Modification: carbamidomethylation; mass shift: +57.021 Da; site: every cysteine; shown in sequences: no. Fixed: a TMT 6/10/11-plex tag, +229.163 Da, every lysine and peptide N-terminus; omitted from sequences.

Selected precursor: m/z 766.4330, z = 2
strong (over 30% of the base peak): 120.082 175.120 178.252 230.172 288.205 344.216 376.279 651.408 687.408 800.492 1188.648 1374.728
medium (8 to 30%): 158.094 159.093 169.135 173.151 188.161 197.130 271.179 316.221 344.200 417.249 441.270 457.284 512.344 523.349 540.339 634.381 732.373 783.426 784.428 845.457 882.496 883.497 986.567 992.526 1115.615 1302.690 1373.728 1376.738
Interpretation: NPVFLWEELR (confidence 0.99)
Formula: C70[13C]4H111N16[15N]O18; Intensity explained: 67%; Bond coverage: 9 of 9; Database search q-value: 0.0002; Residues whose order the peaks leave open: none
Annotated peaks: 175.120 = y1 +R | 288.205 = y2 +L | 417.249 = y3 +E | 732.373 = y5 +WE | 845.457 = y6 +L | 992.526 = y7 +F | 1188.648 = y9 +PV | 344.216 = b1 +N | 441.270 = b2 +P | 540.339 = b3 +V | 687.408 = b4 +F | 800.492 = b5 +L | 986.567 = b6 +W | 1115.615 = b7 +E | 158.094 = y1-NH3 | 271.179 = y2-NH3 | 316.221 = a1 | 512.344 = a3 | 169.135 = PV-CO internal | 197.130 = PV internal | 344.200 = PVF internal | 457.284 = PVFL internal | 120.082 = imm F | 159.093 = imm W | 230.172 = intact tag

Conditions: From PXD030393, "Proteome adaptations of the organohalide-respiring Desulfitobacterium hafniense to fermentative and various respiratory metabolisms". The sample under study is from Desulfitobacterium hafniense DCB-2. Conditions of this sample: strain: DCB-2; material: cells; extract: OFF-Gel peptide fraction; fraction: 02. The digest was prepared with trypsin. Run on Orbitrap Fusion Lumos, fragmented with HCD.